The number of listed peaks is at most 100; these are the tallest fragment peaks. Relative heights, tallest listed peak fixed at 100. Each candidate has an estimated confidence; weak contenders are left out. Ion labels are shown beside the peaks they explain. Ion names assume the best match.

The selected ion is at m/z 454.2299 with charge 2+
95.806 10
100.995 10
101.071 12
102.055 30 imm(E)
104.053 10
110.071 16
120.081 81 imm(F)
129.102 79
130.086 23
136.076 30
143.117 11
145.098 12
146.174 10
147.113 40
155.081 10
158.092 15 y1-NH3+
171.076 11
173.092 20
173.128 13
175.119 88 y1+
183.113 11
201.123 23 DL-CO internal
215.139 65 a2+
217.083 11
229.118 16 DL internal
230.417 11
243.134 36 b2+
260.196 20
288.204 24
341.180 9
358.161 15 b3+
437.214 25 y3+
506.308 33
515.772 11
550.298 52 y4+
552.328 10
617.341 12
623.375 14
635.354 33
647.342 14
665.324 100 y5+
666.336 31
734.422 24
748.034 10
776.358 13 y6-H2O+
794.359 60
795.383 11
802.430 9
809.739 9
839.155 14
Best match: LEDLFDR (prob. 98%)
Mods: none | Formula: C40H62N10O14 | Intensity explained: 45% | Bond coverage: 4 of 6 | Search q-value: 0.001 | Source protein: Cell division protein ZapD (zapD, Q1LIP2) | Protein's organism: Cupriavidus metallidurans

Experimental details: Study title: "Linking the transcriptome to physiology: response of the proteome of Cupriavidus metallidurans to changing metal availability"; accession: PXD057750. The sample material stems from Cupriavidus metallidurans CH34. Conditions of this sample: medium: Tris-buffered mineral salt medium with sodium gluconate. Proteolysis was carried out with trypsin. Spectra were acquired by HCD fragmentation; the instrument was Orbitrap Exploris 480.